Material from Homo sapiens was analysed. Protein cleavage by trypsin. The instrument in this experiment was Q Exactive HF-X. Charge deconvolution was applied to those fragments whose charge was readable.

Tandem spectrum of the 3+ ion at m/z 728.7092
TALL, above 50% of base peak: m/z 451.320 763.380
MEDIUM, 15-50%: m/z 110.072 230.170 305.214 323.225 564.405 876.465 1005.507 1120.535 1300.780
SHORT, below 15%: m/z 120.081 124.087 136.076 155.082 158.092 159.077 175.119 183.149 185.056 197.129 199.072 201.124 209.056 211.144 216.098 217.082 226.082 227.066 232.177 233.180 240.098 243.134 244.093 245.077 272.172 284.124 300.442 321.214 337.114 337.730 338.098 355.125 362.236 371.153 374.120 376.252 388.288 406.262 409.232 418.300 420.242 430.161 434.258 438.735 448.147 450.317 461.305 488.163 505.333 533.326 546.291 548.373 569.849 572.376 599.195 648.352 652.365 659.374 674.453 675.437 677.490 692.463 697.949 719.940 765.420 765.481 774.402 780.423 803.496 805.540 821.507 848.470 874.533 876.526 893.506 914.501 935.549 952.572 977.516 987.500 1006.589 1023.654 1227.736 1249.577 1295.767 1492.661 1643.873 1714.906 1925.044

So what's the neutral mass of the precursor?
The expression (m/z − 1.00728) × 3 evaluates to 2183.106 Da.

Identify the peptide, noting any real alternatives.
[+304.2071]-DLDDIEDENEQLK[+304.2071]
Reliability: very strong, 99%

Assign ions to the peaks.
216.098 -> EN-CO internal | 217.082 -> ED-CO internal | 226.082 -> EN-H2O internal | 227.066 -> ED-H2O internal | 243.134 -> IE internal | 244.093 -> EN internal | 245.077 -> ED internal | 305.214 -> whole tag | 374.120 -> EDE internal | 420.242 -> b(1) | 451.320 -> y(1) | 488.163 -> EDEN internal | 505.333 -> a(2) | 533.326 -> b(2) | 564.405 -> y(2) | 648.352 -> b(3) | 674.453 -> y(3)-H2O | 675.437 -> y(3)-NH3 | 692.463 -> y(3) | 763.380 -> b(4) | 803.496 -> y(4)-H2O | 821.507 -> y(4) | 848.470 -> a(5) | 876.465 -> b(5) | 935.549 -> y(5) | 977.516 -> a(6) | 987.500 -> b(6)-H2O | 1005.507 -> b(6) | 1120.535 -> b(7) | 1249.577 -> b(8) | 1492.661 -> b(10)

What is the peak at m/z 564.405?
Assignment for m/z 564.405: y(2), i.e. the last 2 residues (LK), charge 1+.

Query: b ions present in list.
b1, b2, b3, b4, b5, b6, b7, b8 and b10.

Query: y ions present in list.
y1, y2, y3, y4 and y5.